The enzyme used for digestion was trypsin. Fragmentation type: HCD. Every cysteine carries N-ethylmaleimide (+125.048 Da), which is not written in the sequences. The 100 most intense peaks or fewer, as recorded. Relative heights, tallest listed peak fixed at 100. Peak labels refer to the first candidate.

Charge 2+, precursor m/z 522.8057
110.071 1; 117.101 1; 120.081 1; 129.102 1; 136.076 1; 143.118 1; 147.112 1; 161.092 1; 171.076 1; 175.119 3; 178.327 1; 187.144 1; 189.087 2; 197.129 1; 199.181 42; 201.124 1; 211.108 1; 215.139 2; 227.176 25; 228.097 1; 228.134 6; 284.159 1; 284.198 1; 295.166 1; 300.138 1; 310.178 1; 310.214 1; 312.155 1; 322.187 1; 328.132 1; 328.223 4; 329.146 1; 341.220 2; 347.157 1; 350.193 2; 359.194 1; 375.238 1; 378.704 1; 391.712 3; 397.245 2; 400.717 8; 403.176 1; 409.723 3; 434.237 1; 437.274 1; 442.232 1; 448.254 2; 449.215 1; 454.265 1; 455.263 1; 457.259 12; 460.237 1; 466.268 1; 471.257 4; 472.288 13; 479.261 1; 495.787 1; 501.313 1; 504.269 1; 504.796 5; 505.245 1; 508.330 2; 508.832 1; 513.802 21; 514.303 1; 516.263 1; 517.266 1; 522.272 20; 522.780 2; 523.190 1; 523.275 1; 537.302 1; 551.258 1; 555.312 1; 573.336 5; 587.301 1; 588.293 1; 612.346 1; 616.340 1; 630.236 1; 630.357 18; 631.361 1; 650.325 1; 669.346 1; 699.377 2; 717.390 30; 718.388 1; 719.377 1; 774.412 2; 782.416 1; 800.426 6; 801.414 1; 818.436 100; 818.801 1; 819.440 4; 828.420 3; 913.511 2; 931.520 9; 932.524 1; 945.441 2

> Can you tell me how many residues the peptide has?
Residues: 10.

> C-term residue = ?
Arginine [R].

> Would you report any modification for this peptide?
None.

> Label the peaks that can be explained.
175.119 y1, 375.238 y3, 472.288 y4, 630.357 y6, 717.390 y7, 818.436 y8, 409.723 y8^2, 931.520 y9, 466.268 y9^2, 227.176 b2, 328.223 b3, 455.263 y4-NH3, 612.346 y6-H2O, 699.377 y7-H2O, 350.193 y7-H2O^2, 800.426 y8-H2O, 801.414 y8-NH3, 400.717 y8-H2O^2, 913.511 y9-H2O, 457.259 y9-H2O^2, 310.214 b3-H2O, 397.245 b4-H2O, 454.265 b5-H2O, 555.312 b6-H2O, 199.181 a2, 513.802 p-H2O^2, 161.092 int(TS-CO), 171.076 int(TS-H2O), 187.144 int(LT-CO), 189.087 int(TS), 197.129 int(LT-H2O), 201.124 int(SL), 215.139 int(LT), 347.157 int(TSGT), 359.194 int(LTSG), 514.303 p-H2O^2 M+1, 631.361 y6 M+1, 718.388 y7 M+1, 819.440 y8 M+1, 932.524 y9 M+1

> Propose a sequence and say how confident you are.
ILTSGTPSLR
Reliability: 0.99

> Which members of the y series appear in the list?
y1, y3, y4, y6, y7, y8 and y9.

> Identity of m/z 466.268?
mz=466.268; ion=y9^2; description=the last 9 residues (LTSGTPSLR), charge 2+